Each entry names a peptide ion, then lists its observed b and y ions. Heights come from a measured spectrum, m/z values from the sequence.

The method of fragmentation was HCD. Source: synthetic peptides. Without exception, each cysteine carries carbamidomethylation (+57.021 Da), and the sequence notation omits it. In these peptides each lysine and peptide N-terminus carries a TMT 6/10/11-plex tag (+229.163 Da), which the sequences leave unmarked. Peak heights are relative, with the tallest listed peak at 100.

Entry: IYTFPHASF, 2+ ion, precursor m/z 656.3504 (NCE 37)
(166.086,5.00) [y1] / (343.254,10.00) [b1] / (461.214,3.00) [y4] / (494.776,11.00) [b6^2] / (506.318,13.00) [b2] / (530.295,1.00) [b7^2] /
(558.267,5.00) [y5] / (573.811,2.00) [b8^2] / (607.365,60.01) [b3] / (754.434,100.00) [b4] / (851.486,4.00) [b5]

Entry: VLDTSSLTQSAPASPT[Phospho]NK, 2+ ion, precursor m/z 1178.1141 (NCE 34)
(329.239,46.00) [b1] / (376.276,64.01) [y1] / (442.323,32.01) [b2] / (490.319,70.02) [y2] / (557.350,100.00) [b3] / (658.397,20.00) [b4] /
(745.429,36.01) [b5] / (768.385,7.00) [y4] / (832.461,28.00) [b6] / (945.545,38.99) [b7] / (1023.507,21.00) [y7] / (1046.593,33.01) [b8] /
(1174.652,29.00) [b9] / (1261.684,46.00) [b10] / (1332.721,56.98) [b11] / (1587.843,18.01) [b14]

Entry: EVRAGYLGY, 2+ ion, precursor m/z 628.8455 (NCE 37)
(182.081,53.08) [y1] / (239.103,57.13) [y2] / (343.213,2.04) [b4^2] / (352.187,10.21) [y3] / (359.213,32.64) [b1] / (371.724,16.32) [b5^2] /
(453.256,40.82) [b6^2] / (458.281,20.41) [b2] / (509.798,34.69) [b7^2] / (538.309,38.77) [b8^2] / (614.382,4.08) [b3] / (742.441,8.16) [b5] /
(799.410,12.24) [y7] / (898.478,100.00) [y8] / (905.504,22.45) [b6] / (1018.588,8.16) [b7] / (1075.610,8.16) [b8]

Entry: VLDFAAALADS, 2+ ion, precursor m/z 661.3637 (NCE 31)
(106.050,3.00) [y1] / (221.077,9.00) [y2] / (292.114,5.00) [y3] / (329.239,2.00) [b1] / (405.198,3.00) [y4] / (442.323,3.00) [b2] /
(476.235,1.00) [y5] / (557.350,8.00) [b3] / (704.418,13.00) [b4] / (775.455,42.99) [b5] / (846.492,43.99) [b6] / (917.529,100.00) [b7] /
(1030.613,12.00) [b8] / (1101.651,3.00) [b9]

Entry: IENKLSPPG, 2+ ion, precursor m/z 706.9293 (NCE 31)
(173.092,16.00) [y2] / (270.145,83.98) [y3] / (343.254,9.00) [b1] / (357.177,6.00) [y4] / (472.297,20.00) [b2] / (528.845,26.00) [b5^2] /
(572.361,100.00) [b6^2] / (586.340,2.00) [b3] / (620.887,8.00) [b7^2] / (669.413,2.00) [b8^2] / (827.519,2.00) [y6] / (941.562,4.00) [y7] /
(943.598,4.00) [b4] / (1056.682,8.00) [b5] / (1070.604,3.00) [y8] / (1143.714,28.00) [b6]